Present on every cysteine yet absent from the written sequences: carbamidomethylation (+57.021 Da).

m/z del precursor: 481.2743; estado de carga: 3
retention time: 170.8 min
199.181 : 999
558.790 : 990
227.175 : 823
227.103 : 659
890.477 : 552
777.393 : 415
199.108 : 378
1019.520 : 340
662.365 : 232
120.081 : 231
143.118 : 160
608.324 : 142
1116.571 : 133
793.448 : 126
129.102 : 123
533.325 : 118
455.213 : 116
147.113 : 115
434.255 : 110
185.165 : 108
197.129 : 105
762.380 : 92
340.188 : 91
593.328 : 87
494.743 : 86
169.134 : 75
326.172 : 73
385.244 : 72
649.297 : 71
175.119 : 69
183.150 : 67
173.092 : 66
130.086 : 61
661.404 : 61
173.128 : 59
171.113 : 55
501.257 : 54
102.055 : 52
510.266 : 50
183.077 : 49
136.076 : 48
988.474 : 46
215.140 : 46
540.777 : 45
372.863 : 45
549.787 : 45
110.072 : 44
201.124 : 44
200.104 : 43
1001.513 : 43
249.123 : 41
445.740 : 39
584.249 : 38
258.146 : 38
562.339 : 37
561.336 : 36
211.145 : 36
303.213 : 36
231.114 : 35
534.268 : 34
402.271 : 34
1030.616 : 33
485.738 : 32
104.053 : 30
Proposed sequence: LLVPEIDEVMRK
Reliability: 99%
Formula: C64H112N16O19S; Calculated monoisotopic mass: 1440.8010 Da; Bonds covered: 10 of 11; Species: Homo sapiens; Order taken from the database: none
Assigned peaks: {"199.181": "a2", "558.790": "y9 2+", "227.175": "b2", "227.103": "int PE", "890.477": "y7", "777.393": "y6", "199.108": "int PE-CO", "1019.520": "y8", "662.365": "y5", "608.324": "y10 2+", "1116.571": "y9", "129.102": "y1-H2O", "533.325": "y4", "455.213": "int PEID", "147.113": "y1", "434.255": "y3", "197.129": "int VP", "340.188": "int PEI", "169.134": "int VP-CO", "326.172": "int VPE", "130.086": "y1-NH3", "501.257": "y8-H2O 2+", "102.055": "Imm-E", "510.266": "y8 2+", "372.863": "y9 3+", "549.787": "y9-H2O 2+", "1001.513": "y8-H2O", "445.740": "y7 2+", "303.213": "y2", "104.053": "Imm-M"}

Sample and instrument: Biological source: Homo sapiens. Protease for the digest: trypsin. Peptides were fragmented with HCD.